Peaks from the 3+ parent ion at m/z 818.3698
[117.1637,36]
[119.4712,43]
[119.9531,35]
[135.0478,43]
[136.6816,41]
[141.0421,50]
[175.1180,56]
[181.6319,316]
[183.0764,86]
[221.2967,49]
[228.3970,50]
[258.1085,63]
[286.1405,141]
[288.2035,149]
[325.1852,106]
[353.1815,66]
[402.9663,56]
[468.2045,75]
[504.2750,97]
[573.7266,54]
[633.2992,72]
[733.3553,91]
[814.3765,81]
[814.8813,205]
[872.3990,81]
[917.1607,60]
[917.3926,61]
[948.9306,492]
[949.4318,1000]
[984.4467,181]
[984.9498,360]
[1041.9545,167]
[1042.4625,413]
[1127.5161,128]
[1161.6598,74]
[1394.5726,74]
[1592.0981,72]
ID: EAGLDAPGDYYGGWERPDSELR
Probability: 90%
Elemental formula: C107H153N29O38 | Theoretical neutral mass: 2452.0931 Da | Intensity explained: 58% | Bond coverage: 8 of 21 | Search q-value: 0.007 | Measured neutral mass: 2452.088 Da
Fragment matches: y(1) (175.1180) | y(2) (288.2035) | y(4) (504.2750) | y(13)++ (814.3765) | y(16)++ (948.9306) | y(17)++ (984.4467) | y(18)++ (1041.9545) | b(3) (258.1085) | b(2)-H2O (183.0764) | b(4)-H2O (353.1815) | b(5)-H2O (468.2045) | GLD internal (286.1405) | y(16)++ isotope (949.4318) | y(17)++ isotope (984.9498)

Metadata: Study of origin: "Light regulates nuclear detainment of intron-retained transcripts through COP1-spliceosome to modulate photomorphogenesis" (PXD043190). The sample was taken from Arabidopsis thaliana. Sample conditions: genotype: DCS2 overexpression (YFP tag); treatment: immunoprecipitation bait DCS2 (YFP tag). Proteolysis was carried out with trypsin. Spectra were acquired by HCD fragmentation; the instrument was Orbitrap Fusion.